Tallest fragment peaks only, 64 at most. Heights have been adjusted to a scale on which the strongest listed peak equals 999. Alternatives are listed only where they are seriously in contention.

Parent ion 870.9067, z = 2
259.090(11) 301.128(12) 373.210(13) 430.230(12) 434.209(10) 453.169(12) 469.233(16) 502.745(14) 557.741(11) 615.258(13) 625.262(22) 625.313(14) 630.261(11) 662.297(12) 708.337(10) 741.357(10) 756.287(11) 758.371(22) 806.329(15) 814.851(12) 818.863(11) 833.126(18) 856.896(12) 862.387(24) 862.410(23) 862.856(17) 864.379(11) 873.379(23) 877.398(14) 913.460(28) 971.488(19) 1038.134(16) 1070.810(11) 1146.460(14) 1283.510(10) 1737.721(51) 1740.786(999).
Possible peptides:
- (pyro)-QNTGSATQGPAYHGVNR (weak)
Measured neutral mass: 1739.799 Da
Annotation: 453.17: b5-H2O, 625.26: b7-H2O, 758.37: y15^2+, 862.39: precursor-NH3^2+, 913.46: y8

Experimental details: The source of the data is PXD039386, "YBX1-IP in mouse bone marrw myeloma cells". Species sampled: Mus musculus. The digestion used trypsin. Instrument: Q Exactive HF; fragmentation: CID.